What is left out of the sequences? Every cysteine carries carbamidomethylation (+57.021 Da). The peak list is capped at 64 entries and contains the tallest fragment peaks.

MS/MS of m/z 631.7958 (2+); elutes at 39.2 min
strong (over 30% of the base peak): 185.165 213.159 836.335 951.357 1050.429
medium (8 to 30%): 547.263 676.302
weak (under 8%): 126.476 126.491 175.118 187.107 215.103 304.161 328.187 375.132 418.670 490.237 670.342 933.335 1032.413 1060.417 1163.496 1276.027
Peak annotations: 175.12 = y1, 185.17 = a2, 187.11 = int VD-CO, 213.16 = b2, 215.10 = int VD, 304.16 = y2, 328.19 = int IVD, 375.13 = int VDC, 418.67 = y6^2, 490.24 = y3, 547.26 = y4, 676.30 = y5, 836.34 = y6, 951.36 = y7, 1032.41 = y8-H2O, 1050.43 = y8
Possible sequences: {"VIVDCEGWER": "very high"}
Mods: only the fixed ones
Molecular formula: C54H83N15O18S
Precursor error: +0.7 ppm
Bonds covered: 8 of 9
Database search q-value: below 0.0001
Organism: Sordaria macrospora
Precursor neutral mass: 1261.577 Da
Residues whose order the peaks leave open: V1-I2

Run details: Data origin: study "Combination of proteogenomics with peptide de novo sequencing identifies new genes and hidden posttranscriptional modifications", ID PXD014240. The analysed material came from Sordaria macrospora. Conditions of this sample: strain: R19027 (wild type); genotype: wild type; genome: PRJNA391581; material: mycelium; time: 7 days; medium: BMM liquid medium; method: trypsin digestion, pH 8. Digest: trypsin.